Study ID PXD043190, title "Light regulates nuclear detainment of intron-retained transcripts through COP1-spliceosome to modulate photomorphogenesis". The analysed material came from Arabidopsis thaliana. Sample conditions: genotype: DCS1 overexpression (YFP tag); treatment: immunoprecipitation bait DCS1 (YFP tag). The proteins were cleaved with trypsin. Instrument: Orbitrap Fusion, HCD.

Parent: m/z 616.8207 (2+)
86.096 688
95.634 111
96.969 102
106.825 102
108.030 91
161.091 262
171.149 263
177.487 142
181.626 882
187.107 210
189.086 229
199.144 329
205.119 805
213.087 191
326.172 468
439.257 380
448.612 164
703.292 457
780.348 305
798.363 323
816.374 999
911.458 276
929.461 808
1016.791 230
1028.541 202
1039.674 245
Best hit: TSSTNPDLIVVS, probability 90%
PTMs: none
Chemical formula: C52H89N13O21
Calculated mass: 1231.6296 Da
Precursor error: -2.2 ppm
Intensity explained: 74%
Cleavages seen: 5 of 11
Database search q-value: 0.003
Termini: one end was not made by the enzyme
Fragment assignments: 816.374: b(8) | 929.461: b(9) | 205.119: y(2) | 86.096: immonium L/I | 326.172: internal PDL | 703.292: b(7) | 439.257: internal PDLI | 199.144: internal VV | 798.363: b(8)-H2O | 911.458: b(9)-H2O | 171.149: internal VV-CO | 161.091: a(2) | 189.086: b(2) | 187.107: y(2)-H2O | 1028.541: b(10) | 213.087: internal PD